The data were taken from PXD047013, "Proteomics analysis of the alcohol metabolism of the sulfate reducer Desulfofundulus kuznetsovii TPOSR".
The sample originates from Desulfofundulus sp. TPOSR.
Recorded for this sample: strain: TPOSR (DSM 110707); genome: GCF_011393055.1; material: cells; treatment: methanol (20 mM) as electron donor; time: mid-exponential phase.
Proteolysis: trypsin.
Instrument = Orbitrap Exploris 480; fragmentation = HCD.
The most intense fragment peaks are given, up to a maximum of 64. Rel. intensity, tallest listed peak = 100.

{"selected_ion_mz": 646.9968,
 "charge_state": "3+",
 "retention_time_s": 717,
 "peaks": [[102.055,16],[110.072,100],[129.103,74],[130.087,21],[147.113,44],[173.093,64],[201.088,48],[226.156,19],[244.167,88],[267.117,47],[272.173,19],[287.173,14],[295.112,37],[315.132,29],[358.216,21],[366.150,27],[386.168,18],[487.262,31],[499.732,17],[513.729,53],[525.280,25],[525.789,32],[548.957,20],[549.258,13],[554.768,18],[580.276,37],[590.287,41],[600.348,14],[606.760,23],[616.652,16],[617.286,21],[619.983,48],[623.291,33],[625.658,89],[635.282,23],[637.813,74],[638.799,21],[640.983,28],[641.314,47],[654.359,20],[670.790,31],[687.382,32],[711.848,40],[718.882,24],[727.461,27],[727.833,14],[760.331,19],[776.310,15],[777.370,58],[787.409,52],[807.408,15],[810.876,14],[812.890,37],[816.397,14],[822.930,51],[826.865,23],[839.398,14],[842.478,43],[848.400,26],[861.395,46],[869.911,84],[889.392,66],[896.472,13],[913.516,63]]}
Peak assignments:
  147.113 y1
  244.167 y2
  842.478 y8
  913.516 y9
  525.789 y10++
  654.359 y13++
  718.882 y14++
  787.409 y15++
  525.280 y15+++
  822.930 y16++
  548.957 y16+++
  896.472 y17++
  295.112 b2
  366.150 b3
  776.310 b7
  889.392 b8
  513.729 b9++
  606.760 b11++
  670.790 b13++
  848.400 b16++
  129.103 y1-H2O
  130.087 y1-NH3
  226.156 y2-H2O
  839.398 b16-H2O++
  267.117 a2
  861.395 a8
  625.658 precursor-CH4SO+++
  640.983 precursor-H2O+++
  641.314 precursor-NH3+++
  315.132 internal ADGA
  102.055 immonium E
  110.072 immonium H
Putative peptide: M(+15.99)FAHESGIHADGALKNPK (fairly confident, 90%)
Precursor mass error: +13.8 ppm
Share of listed intensity explained: 57%
Bond coverage: 13 of 17
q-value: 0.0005
Measured neutral mass: 1937.969 Da
Stretches of unproven order: S6-G7, G12-A13, L14-N16